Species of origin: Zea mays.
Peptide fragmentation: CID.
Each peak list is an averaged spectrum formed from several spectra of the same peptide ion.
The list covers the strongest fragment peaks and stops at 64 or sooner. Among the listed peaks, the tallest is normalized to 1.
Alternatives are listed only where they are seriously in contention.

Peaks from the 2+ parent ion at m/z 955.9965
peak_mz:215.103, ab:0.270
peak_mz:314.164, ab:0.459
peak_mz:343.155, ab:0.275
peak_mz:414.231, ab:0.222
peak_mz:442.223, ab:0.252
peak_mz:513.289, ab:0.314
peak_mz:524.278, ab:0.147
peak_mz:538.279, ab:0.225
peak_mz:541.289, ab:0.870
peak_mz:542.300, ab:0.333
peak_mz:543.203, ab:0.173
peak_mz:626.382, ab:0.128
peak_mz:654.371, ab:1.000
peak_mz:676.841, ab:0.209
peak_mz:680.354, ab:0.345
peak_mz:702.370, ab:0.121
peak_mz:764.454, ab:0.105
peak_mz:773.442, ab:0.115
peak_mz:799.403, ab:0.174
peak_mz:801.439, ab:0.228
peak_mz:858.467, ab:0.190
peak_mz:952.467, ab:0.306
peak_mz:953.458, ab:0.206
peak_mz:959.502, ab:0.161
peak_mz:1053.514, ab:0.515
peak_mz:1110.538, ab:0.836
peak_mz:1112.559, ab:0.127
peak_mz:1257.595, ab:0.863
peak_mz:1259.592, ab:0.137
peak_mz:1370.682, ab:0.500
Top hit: DVVAGVIFGTGTNAAYVEK
Certainty: confident
Mods: none
Formula: C86H135N21O28
Share of listed intensity explained: 89%
Bond coverage: 10 of 18
Marked peaks:
mz,ion
654.37,b7
541.29,b6
1257.60,y12
1110.54,y11
1053.51,y10
1370.68,y13
314.16,b3
680.35,y6
542.30,b6 isotope
513.29,a6
952.47,y9
215.10,b2
442.22,b5
801.44,b8
538.28,y4
414.23,a5
676.84,y13-18(2+)
953.46,y9 isotope
858.47,b9
799.40,y16(2+)
959.50,b10
626.38,a7
773.44,a8